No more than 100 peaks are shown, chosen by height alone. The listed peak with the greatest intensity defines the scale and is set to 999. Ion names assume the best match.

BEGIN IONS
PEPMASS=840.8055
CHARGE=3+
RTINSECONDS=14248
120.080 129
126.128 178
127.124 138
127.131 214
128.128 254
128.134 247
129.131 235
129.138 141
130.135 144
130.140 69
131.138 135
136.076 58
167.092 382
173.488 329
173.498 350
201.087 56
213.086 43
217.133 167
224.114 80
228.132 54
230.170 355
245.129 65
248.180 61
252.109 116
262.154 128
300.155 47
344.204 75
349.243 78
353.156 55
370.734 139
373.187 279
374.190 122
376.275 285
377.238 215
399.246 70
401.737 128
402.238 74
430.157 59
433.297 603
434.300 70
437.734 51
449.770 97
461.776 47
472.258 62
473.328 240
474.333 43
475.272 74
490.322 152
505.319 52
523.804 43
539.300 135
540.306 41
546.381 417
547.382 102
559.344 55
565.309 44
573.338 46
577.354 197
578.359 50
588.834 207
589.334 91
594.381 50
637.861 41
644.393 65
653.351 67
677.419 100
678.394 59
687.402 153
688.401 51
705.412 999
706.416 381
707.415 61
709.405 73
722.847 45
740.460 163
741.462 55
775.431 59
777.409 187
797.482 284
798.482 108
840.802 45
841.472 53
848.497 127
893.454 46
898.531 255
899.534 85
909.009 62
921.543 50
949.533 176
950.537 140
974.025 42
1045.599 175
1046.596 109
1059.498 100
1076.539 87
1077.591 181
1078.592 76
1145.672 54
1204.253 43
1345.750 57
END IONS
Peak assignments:
376.275 → y1
433.297 → y2
546.381 → y3
740.460 → y4
370.734 → y4++
797.482 → y5
399.246 → y5++
898.531 → y6
449.770 → y6++
1045.599 → y7
377.238 → b1
490.322 → b2
577.354 → b3
705.412 → b4
949.533 → b6
1077.591 → b7
559.344 → b3-H2O
687.402 → b4-H2O
349.243 → a1
677.419 → a4
921.543 → a6
840.802 → prec+++
201.087 → AE internal
217.133 → PF-CO internal
224.114 → GH[Carbamidomethyl]-CO internal
228.132 → QV internal
245.129 → PF internal
252.109 → GH[Carbamidomethyl] internal
300.155 → VAE internal
353.156 → TGH[Carbamidomethyl] internal
373.187 → QPF internal
472.258 → PFQV internal
120.080 → F immonium
230.170 → whole tag
126.128 → reporter
127.124 → reporter
127.131 → reporter
128.128 → reporter
128.134 → reporter
129.131 → reporter
129.138 → reporter
130.135 → reporter
130.140 → reporter
131.138 → reporter
374.190 → QPF internal 13C
434.300 → y2 13C
547.382 → y3 13C
578.359 → b3 13C
688.401 → b4-H2O 13C
706.416 → b4 13C
707.415 → b4 13C2
741.462 → y4 13C
798.482 → y5 13C
899.534 → y6 13C
950.537 → b6 13C
1046.596 → y7 13C
1078.592 → b7 13C
Rank 1: [TMT6plex]-FLSQPFQVAEVFTGH[Carbamidomethyl]LGK[TMT6plex], highly likely
Mass error: +0.2 ppm
Bonds covered: 13 of 17
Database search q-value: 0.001
Measured neutral mass: 2519.395 Da

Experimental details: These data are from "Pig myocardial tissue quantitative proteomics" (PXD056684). The sample comes from Sus scrofa domesticus. Experimental condition: strain: Large White; material: myocardial tissue. Proteolytic enzyme: trypsin. Acquired on Orbitrap Fusion with HCD.